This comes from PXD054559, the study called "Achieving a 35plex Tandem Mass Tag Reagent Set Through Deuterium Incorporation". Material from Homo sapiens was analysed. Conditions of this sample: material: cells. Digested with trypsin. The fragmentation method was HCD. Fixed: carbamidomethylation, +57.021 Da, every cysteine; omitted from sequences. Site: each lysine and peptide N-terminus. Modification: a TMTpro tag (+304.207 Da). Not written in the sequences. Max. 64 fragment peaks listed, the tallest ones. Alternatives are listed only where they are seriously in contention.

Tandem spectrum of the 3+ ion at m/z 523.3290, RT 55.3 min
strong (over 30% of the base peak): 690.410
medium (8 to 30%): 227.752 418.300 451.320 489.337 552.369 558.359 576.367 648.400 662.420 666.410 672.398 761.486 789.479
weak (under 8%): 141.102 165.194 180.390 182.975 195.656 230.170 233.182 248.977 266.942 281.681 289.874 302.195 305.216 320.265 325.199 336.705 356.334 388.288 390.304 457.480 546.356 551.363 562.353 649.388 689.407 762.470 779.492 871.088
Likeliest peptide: IASNVLNTK (99%)
Chemical formula: C57[13C]14H124N14[15N]4O20; Calculated mass: 1566.9590 Da; Precursor mass error: +3.9 ppm; Share of listed intensity explained: 83%; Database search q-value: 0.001; Protein: General transcription factor 3C polypeptide 1 (GTF3C1, Q12789); Residues: 1278-1286; Organism: Homo sapiens
Peak identities:
451.320: y1+
552.369: y2+
666.410: y3+
779.492: y4+
418.300: b1+
489.337: b2+
576.367: b3+
690.410: b4+
789.479: b5+
648.400: y3-H2O+
649.388: y3-NH3+
325.199: y3-NH3++
761.486: y4-H2O+
762.470: y4-NH3+
558.359: b3-H2O+
672.398: b4-H2O+
390.304: a1+
662.420: a4+
305.216: whole tag